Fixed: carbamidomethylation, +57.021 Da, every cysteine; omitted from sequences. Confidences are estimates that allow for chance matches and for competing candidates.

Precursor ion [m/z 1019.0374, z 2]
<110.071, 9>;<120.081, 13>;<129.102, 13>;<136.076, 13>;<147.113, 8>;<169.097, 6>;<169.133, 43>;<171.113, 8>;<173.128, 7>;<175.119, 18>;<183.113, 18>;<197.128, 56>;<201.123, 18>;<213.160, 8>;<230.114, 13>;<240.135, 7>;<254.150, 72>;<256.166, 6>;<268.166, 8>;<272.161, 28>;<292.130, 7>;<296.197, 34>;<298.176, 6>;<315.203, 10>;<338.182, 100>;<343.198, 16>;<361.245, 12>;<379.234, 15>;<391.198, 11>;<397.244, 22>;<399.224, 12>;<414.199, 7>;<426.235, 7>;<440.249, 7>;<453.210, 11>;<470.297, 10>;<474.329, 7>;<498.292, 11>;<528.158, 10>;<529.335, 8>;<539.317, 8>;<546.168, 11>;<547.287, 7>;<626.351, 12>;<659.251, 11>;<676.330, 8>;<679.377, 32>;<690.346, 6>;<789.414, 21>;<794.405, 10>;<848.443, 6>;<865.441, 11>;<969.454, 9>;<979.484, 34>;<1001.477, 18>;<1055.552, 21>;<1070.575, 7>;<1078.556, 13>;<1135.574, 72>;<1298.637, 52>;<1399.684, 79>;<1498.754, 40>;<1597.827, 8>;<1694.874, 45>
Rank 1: LSAAPVVTYGVNADLLDYR
Confidence: 99%
Calculated mass: 2036.0579 Da; Measured neutral mass: 2036.060 Da; Stretches of unproven order: L1-S2
Interpreted peaks: Imm-Y at 136.076, internal-AP at 169.097, internal-PV-CO at 169.133, a2 at 173.128, y1 at 175.119, b2-H2O at 183.113, internal-PV at 197.128, b2 at 201.123, internal-SAA at 230.114, internal-AAP at 240.135, b3-H2O at 254.150, internal-APV at 268.166, b3 at 272.161, internal-PVV at 296.197, a4 at 315.203, y2 at 338.182, b4 at 343.198, internal-PVVT at 397.244, internal-NADL at 414.199, b5 at 440.249, y3 at 453.210, b6 at 539.317, y5 at 679.377, y6 at 794.405, y7 at 865.441, y8 at 979.484, y9 at 1078.556, y10 at 1135.574, y11 at 1298.637, y12 at 1399.684, y13 at 1498.754, y14 at 1597.827, y15 at 1694.874

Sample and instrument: The enzyme used for digestion was trypsin. The mass spectrometer used was Orbitrap Exploris 480, with HCD as the fragmentation method.